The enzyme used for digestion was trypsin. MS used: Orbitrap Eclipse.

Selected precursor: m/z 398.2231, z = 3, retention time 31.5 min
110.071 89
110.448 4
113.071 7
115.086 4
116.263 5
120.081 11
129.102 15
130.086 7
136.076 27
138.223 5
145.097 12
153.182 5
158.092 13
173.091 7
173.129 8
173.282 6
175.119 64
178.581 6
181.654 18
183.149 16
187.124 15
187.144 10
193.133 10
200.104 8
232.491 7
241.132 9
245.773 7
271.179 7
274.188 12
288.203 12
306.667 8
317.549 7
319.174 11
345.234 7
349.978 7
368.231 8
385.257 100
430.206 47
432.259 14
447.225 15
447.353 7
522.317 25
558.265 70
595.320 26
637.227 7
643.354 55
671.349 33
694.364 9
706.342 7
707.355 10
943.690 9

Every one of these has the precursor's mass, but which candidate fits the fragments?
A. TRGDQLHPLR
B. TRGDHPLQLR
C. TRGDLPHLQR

Candidate A: TRGDQLHPLR. How many b and y ions does each candidate match? 9 for A, 4 for B and 3 for C.

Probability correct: 99%
Fragment assignments: 175.119 is y1 | 288.203 is y2 | 385.257 is y3 | 193.133 is y3 2+ | 522.317 is y4 | 158.092 is b3 2+ | 430.206 is b4 | 558.265 is b5 | 671.349 is b6 | 271.179 is y2-NH3 | 368.231 is y3-NH3 | 241.132 is b2-NH3 | 643.354 is a6 | 110.071 is imm(H)